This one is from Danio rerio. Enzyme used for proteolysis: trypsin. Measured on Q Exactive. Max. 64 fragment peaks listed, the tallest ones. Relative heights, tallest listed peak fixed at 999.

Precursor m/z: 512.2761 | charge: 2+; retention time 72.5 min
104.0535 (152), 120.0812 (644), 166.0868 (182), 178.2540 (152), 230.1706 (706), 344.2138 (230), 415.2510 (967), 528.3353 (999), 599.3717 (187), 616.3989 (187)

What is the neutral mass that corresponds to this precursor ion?
Take the m/z, subtract 1.00728, multiply what remains by 2, and you get 1022.538 Da.

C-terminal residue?
F, that is, phenylalanine.

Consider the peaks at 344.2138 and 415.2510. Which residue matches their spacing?
The match is alanine (A): gap 71.0372, residue mass 71.0371.

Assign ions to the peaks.
166.0868 y1+, 344.2138 b1+, 415.2510 b2+, 528.3353 b3+, 599.3717 b4+, 104.0535 immonium M, 120.0812 immonium F, 230.1706 tag ion

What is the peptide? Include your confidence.
(+229.16)-NALAQMF [99%]

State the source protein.
Pentraxin family member (apcs, A0A8M1Q134), residues 128 to 134.

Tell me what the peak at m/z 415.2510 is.
The ion b2+ gives the peak at m/z 415.2510; it corresponds to the first 2 residues (NA), charge 1+.